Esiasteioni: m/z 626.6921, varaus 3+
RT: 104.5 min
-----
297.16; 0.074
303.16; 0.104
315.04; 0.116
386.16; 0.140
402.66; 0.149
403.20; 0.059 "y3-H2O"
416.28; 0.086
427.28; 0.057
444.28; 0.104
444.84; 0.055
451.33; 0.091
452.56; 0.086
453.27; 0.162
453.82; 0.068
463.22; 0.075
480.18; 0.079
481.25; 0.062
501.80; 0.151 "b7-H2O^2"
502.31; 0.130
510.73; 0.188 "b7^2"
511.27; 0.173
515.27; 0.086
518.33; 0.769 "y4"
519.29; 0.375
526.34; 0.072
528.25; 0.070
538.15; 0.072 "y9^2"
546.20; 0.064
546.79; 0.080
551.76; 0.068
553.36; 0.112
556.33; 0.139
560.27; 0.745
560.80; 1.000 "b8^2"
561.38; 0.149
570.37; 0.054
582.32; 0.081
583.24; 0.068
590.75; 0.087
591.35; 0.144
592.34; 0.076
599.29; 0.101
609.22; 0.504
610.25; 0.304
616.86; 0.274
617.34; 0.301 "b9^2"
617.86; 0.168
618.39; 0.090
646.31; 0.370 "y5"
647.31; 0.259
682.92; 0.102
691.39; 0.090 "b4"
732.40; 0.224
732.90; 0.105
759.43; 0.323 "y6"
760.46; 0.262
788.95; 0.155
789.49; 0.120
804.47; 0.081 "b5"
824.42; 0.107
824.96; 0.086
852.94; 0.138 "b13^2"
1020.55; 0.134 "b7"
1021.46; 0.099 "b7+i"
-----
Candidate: [TMTpro]-GLSELTDVLQPFVR (0.90)
Mods: a TMTpro tag on the N-terminus; Elemental formula: C79[13C]7H141N19[15N]2O25; Theoretical neutral mass: 1877.0583 Da; Bond coverage: 7 of 13; Precursor neutral mass: 1877.054 Da

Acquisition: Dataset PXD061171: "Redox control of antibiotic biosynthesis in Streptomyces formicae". This one is from Streptomyces formicae. The sample: material: whole-cell biomass; medium: SFM agar; time: 5 days growth. Digest: trypsin. Instrument and fragmentation method: Orbitrap Eclipse, CID. Fragment m/z values are accurate only to about 0.5.